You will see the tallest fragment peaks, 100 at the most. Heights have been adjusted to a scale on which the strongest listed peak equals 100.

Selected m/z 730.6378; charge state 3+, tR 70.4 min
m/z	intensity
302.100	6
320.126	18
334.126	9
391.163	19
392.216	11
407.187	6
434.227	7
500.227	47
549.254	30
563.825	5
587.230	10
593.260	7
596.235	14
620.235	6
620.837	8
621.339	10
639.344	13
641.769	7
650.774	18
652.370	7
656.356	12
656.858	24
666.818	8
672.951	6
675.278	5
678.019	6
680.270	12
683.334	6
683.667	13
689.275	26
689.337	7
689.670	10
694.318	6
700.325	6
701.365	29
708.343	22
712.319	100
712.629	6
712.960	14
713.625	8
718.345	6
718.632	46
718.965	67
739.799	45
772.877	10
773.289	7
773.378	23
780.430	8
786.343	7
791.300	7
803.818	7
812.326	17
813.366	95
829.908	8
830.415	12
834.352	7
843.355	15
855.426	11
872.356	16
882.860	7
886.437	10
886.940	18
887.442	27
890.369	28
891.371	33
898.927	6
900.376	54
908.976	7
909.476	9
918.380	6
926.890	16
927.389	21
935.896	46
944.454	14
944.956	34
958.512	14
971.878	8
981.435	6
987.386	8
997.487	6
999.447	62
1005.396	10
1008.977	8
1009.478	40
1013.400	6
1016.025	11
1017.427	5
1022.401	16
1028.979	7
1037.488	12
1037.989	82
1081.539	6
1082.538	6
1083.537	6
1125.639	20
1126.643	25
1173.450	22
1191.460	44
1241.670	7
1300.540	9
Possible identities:
- (fo)-QYANDNGVDGEWTYDDATK [80%]
Annotation:
302.100 → int(DGE)
320.126 → b2
391.163 → b3
407.187 → y7++
434.227 → y4
500.227 → y8++
549.254 → y5
593.260 → y10++
620.235 → b5
641.769 → y11-H2O++
650.774 → y11++
712.319 → y6
773.289 → b7-H2O
791.300 → b7
813.366 → y7
834.352 → y15-H2O++
843.355 → y15++
872.356 → b8-H2O
890.369 → b8
891.371 → y16-H2O++
900.376 → y16++
926.890 → y17-H2O++
927.389 → y17-NH3++
935.896 → y17++
981.435 → y8-H2O
987.386 → b9-H2O
999.447 → y8
1005.396 → b9
1017.427 → y18++
1173.450 → b11-H2O
1191.460 → b11
1300.540 → y11

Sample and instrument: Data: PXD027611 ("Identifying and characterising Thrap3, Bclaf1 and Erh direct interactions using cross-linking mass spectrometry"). The specimen is from Mus musculus. Experimental condition: strain: mouse embryonic stem cells; material: nuclear extract; treatment: DSSO cross-linking; extract: anti-ARID1A immunoprecipitation, high-pH reversed-phase fractionated. Protease used: trypsin. Instrument used: Orbitrap Fusion Lumos. Fragmentation used: CID.